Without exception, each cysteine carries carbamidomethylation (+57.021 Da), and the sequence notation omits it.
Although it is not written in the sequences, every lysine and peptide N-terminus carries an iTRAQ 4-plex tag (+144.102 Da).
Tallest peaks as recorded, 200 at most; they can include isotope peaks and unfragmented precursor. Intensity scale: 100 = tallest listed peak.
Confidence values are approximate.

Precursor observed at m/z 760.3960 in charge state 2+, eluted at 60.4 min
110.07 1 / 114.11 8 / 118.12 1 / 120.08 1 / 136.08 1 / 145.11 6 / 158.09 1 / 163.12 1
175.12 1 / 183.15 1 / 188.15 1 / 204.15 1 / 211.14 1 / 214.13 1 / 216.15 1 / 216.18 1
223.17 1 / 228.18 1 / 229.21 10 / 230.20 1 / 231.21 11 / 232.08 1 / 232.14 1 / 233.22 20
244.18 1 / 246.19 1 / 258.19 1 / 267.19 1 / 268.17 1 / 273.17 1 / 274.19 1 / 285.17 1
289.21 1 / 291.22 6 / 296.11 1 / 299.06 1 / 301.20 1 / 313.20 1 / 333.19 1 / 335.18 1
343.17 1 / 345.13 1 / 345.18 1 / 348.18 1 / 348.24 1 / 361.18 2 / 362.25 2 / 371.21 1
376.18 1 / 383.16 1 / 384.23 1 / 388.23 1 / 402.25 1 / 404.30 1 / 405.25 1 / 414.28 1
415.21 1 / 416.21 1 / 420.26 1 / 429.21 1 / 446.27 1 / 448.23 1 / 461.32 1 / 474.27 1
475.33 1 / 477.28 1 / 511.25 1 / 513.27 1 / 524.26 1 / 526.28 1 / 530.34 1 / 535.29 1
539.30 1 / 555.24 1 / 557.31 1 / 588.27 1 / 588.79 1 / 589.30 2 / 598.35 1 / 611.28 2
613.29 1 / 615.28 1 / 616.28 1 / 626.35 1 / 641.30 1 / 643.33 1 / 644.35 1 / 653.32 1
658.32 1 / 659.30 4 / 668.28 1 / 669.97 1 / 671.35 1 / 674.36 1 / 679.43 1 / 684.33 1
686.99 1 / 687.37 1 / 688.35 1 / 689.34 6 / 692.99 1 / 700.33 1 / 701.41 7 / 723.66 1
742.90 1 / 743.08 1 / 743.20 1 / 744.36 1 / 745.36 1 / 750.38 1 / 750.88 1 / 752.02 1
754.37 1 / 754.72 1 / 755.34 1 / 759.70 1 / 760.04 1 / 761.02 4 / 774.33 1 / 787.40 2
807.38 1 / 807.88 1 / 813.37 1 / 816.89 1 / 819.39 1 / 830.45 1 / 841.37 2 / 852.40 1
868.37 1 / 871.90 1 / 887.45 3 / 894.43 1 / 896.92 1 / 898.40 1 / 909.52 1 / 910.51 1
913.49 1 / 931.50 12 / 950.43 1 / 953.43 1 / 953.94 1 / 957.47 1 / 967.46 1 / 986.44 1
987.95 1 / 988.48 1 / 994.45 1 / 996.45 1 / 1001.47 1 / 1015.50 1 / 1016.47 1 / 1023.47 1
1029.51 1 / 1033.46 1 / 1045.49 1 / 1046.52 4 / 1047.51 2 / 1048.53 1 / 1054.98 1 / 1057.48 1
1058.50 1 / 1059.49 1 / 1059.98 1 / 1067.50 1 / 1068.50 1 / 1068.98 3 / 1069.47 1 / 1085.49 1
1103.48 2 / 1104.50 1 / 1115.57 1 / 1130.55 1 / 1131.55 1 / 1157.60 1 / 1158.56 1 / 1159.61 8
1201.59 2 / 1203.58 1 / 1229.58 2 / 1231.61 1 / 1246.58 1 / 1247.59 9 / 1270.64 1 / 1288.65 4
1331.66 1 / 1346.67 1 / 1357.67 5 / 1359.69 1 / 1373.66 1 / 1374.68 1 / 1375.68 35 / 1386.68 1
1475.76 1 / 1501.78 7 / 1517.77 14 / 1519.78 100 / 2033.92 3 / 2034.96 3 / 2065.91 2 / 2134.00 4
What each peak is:
291.22	y1 +K
362.25	y2 +A
475.33	y3 +L
679.43	y5 +GF
830.45	y6 +E(+21.98)
931.50	y7 +T
1046.52	y8 +D
1159.61	y9 +L
1288.65	y10 +E
232.14	b1 +S
361.18	b2 +E
474.27	b3 +L
589.30	b4 +D
841.37	b6 +TE(+21.98)
898.40	b7 +G
1229.58	b10 +FLA
274.19	y1-NH3
913.49	y7-H2O
1270.64	y10-H2O
343.17	b2-H2O
204.15	a1
333.19	a2
446.27	a3
813.37	a6
1201.59	a10
1519.78	precursor
120.08	imm(F)
145.11	whole tag
114.11	reporter ion
Peptide candidates:
#1 SELDTEGFLAK and a sodium ion in place of a proton (+21.982 Da), position not fixed by the fragments, probability 0.40
Measured neutral mass: 1518.777 Da

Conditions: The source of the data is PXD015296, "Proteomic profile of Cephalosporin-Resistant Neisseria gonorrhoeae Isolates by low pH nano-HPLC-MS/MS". Taxon: Neisseria gonorrhoeae. Sample details: material: cells; medium: GC agar; time: 20 h growth; extract: whole-cell lysate, tryptic peptides; itraq channels: reference strain ATCC 49226 (114) and three cephalosporin-resistant clinical isolates (115, 116, 117). The proteins were cleaved with trypsin. Data were collected on Q Exactive.